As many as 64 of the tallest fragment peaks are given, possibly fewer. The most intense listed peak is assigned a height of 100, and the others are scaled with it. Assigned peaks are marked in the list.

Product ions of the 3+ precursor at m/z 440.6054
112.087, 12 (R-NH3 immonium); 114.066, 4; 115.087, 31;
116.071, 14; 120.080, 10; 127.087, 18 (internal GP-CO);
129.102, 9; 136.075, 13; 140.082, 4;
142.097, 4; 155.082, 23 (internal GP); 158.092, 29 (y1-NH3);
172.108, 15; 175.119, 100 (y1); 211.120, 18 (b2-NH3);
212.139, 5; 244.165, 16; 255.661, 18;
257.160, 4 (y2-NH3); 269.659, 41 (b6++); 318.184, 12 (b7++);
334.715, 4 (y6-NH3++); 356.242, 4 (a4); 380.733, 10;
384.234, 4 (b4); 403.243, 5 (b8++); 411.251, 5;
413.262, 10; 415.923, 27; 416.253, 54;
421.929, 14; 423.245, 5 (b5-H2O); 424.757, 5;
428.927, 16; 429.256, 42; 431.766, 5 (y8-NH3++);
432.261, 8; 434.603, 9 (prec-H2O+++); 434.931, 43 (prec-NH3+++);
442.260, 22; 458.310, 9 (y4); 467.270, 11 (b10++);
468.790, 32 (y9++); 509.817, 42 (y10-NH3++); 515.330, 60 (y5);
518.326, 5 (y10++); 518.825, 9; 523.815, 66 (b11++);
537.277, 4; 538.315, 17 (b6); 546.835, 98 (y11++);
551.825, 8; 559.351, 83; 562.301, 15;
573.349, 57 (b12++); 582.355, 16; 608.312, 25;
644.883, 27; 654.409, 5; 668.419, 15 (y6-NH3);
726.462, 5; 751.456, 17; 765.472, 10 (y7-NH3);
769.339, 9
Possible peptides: {"GR(me)GVGPPR(me)GALVR": "90%"}
Formula: C57H102N22O14
Cleavages seen: 10 of 12
Protein: KH domain-containing, RNA-binding, signal transduction-associated protein 1 (KHDRBS1, Q07666)
Protein positions: 303-315
Organism: Homo sapiens
Stretches of unproven order: G1-R2, G5-P6

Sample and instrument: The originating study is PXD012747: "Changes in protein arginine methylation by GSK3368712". Sample: Homo sapiens. The protein sample was treated with trypsin for digestion. The experiment used HCD for fragmentation.